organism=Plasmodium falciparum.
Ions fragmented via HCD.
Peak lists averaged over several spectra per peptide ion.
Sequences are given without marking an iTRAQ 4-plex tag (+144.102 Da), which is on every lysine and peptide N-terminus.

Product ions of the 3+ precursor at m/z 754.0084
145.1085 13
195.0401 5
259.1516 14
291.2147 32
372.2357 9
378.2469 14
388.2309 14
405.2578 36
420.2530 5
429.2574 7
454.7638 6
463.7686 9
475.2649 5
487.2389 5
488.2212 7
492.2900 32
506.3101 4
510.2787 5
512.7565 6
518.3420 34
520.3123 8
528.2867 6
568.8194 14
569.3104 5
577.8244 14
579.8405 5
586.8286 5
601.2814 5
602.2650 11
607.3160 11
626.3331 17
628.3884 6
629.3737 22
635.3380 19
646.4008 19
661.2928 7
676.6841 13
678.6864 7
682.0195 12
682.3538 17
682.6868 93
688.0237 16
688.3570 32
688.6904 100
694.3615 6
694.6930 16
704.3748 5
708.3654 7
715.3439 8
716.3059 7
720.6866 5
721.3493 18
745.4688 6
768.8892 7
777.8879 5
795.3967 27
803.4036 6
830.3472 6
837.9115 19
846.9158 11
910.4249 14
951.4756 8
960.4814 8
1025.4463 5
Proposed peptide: NISS[Phospho]GKS[Phospho]IDDSTDNSK (fair, 65%); NIS[Phospho]SGKS[Phospho]IDDSTDNSK (speculative, 30%)
The fragments leave the site open.
Fragment assignments for the leading candidate: y1 (291.2147) | y3 (492.2900) | y6 (795.3967) | prec-H3PO4 3+ (721.3493) | y2 (378.2469) | y7 (910.4249) | b1 (259.1516) | whole tag (145.1085) | y4 (607.3160) | b2 (372.2357) | y12-H3PO4 2+ (768.8892) | y5 (708.3654) | b6-H3PO4 2+ (429.2574) | b7-H3PO4 2+ (512.7565) | b4-H3PO4 (528.2867) | y8 (1025.4463) | y3-NH3 (475.2649)